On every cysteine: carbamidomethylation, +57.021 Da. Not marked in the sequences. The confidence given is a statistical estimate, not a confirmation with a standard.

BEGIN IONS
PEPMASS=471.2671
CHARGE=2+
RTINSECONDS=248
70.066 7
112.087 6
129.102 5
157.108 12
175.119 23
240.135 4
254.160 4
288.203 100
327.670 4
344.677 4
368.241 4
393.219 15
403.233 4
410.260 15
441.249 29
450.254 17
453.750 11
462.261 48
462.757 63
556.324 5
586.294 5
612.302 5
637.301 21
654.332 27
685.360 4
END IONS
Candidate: PRREDLR
Estimated confidence: high
Modifications: none; Calculated mass: 940.5203 Da; Explained intensity: 76%; Source protein: Carbamoyl phosphate synthase large chain (carB, Q0RF81); Taxon: Frankia alni; Neutral mass: 940.520 Da; Residues the ladder does not order: P1-R2
Peak assignments: [(175.119, "y1"), (288.203, "y2"), (403.233, "y3"), (254.160, "b2"), (410.260, "b3"), (654.332, "b5"), (327.670, "b5^2"), (157.108, "y1-18"), (637.301, "b5-17"), (462.261, "prec-18^2"), (462.757, "prec-17^2"), (70.066, "P immonium"), (112.087, "R-17 immonium")]

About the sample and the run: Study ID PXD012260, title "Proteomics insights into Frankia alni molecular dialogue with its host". Source organism: Frankia alni ACN14a. The sample: strain: ACN14a. The protease used was trypsin. Instrument | Q Exactive.